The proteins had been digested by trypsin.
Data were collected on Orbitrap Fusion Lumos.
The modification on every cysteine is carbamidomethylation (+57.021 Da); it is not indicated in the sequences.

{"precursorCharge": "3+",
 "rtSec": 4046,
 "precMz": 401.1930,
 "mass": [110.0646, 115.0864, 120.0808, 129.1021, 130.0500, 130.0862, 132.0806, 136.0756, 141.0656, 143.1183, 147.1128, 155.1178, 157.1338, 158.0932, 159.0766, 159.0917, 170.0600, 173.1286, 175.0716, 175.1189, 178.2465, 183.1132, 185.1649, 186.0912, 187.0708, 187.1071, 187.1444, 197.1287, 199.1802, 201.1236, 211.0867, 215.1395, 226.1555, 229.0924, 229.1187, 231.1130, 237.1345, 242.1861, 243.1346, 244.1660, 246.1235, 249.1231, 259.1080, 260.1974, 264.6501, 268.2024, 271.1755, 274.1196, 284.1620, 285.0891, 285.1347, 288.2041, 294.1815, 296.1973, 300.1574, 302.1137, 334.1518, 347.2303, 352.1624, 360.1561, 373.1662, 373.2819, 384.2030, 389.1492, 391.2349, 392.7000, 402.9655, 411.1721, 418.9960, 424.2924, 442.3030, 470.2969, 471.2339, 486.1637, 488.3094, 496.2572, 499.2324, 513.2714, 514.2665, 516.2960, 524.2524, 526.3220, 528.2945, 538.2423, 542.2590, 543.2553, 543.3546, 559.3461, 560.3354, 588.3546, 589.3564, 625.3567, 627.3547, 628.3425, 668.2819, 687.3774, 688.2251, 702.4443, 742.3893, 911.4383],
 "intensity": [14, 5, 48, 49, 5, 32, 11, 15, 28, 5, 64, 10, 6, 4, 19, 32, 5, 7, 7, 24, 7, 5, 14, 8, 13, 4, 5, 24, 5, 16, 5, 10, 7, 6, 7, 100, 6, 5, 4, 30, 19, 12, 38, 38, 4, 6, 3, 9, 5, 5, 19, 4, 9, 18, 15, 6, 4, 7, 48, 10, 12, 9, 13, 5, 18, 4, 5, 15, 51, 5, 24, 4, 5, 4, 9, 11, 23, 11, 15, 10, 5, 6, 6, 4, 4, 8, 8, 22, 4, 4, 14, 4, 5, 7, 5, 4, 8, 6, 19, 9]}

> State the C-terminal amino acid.
K, lysine.

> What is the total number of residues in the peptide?
Number of residues: 10.

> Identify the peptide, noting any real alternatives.
#1 ADSWDVHFPK 99%

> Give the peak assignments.
mz,ion
120.0808,immonium F
129.1021,y1-H2O
130.0862,y1-NH3
147.1128,y1
159.0766,a2
159.0917,immonium W
187.0708,b2
226.1555,y2-H2O
244.1660,y2
264.6501,y4 2+
352.1624,internal DVH
384.2030,internal VHF
389.1492,internal DSW
391.2349,y3
499.2324,internal DVHF
528.2945,y4
538.2423,internal WDVH
742.3893,y6
911.4383,y7-NH3

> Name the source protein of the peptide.
Uncharacterized protein (g.20229, A0A1B6GAM2, Cuerna arida), residues 53 to 62.

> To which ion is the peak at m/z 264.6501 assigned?
The peak at m/z 264.6501 belongs to y4 2+, i.e. the last 4 residues (HFPK), charge 2+.

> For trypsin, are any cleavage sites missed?
Count: 0.